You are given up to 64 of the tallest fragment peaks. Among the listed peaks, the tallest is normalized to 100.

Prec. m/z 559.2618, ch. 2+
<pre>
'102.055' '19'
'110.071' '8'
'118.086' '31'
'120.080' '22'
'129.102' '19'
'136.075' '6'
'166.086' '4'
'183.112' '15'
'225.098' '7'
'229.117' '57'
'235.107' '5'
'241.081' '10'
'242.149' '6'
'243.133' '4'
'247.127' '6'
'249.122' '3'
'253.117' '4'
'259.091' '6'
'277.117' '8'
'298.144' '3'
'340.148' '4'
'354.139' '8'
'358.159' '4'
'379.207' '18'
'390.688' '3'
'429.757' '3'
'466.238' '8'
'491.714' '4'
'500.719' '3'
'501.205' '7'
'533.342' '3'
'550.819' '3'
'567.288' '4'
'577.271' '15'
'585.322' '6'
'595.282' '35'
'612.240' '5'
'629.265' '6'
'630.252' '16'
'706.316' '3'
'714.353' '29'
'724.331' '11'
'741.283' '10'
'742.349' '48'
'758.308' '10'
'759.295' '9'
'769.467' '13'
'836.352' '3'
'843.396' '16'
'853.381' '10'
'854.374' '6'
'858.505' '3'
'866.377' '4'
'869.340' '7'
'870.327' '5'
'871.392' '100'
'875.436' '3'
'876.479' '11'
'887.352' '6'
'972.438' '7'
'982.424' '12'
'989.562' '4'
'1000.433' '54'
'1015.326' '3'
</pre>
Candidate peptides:
#1 IQHSEFEEV 99%
PTMs: none | Precursor error: +0.3 ppm | Explained intensity: 74% | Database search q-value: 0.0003 | From protein: Zinc finger MIZ domain-containing protein 1 (ZMIZ1, Q9ULJ6) | Protein positions: 806-814
Labelled peaks: 118.086 (y1), 247.127 (y2), 242.149 (b2), 379.207 (b3), 466.238 (b4), 595.282 (b5), 298.144 (b5++), 742.349 (b6), 871.392 (b7), 1000.433 (b8), 500.719 (b8++), 229.117 (y2-H2O), 358.159 (y3-H2O), 577.271 (b5-H2O), 724.331 (b6-H2O), 853.381 (b7-H2O), 982.424 (b8-H2O), 491.714 (b8-H2O++), 567.288 (a5), 714.353 (a6), 843.396 (a7), 972.438 (a8), 225.098 (internal HS), 241.081 (internal EE-H2O), 249.122 (internal EF-CO), 259.091 (internal EE), 277.117 (internal EF), 354.139 (internal HSE), 501.205 (internal HSEF), 102.055 (immonium E), 110.071 (immonium H), 120.080 (immonium F)

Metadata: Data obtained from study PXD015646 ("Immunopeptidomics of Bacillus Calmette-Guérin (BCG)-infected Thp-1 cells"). Sample details: organism: Homo sapiens infected with Mycobacterium bovis BCG; strain: THP-1; material: macrophage-like cells (PMA-differentiated); treatment: infection with BCG-GFP; extract: HLA class I-bound peptides (W6/32 immunoprecipitation); fraction: pooled odd HPLC fractions. No protease digestion was performed before the peptides were measured. The data come from Orbitrap Fusion Lumos.